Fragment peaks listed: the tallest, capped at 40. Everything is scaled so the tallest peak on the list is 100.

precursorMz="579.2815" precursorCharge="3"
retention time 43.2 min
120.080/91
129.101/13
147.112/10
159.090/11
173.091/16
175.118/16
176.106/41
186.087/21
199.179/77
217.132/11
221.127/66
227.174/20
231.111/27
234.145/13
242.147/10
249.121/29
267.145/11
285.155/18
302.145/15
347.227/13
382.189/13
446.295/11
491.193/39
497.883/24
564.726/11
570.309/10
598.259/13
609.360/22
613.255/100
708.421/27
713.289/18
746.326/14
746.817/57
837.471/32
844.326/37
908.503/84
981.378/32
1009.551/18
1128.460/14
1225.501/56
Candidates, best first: {"LLQGVPFHMDEYMR": "99%"}
Monoisotopic mass: 1734.8222 Da | Mass error: +0.3 ppm | Bond coverage: 8 of 13 | Observed mass: 1734.823 Da | Cleavage: one end was not made by the enzyme
What each peak is: 175.118 = y1, 598.259 = y4, 713.289 = y5, 844.326 = y6, 981.378 = y7, 491.193 = y7 2+, 1128.460 = y8, 564.726 = y8 2+, 1225.501 = y9, 613.255 = y9 2+, 227.174 = b2, 746.326 = y12-H2O 2+, 746.817 = y12-NH3 2+, 199.179 = a2, 186.087 = internal-QG, 242.147 = internal-LQ, 285.155 = internal-QGV, 120.080 = immonium F

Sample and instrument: Peptides were produced with trypsin as the protease. Note that the data were acquired on Orbitrap Exploris 480 with HCD fragmentation.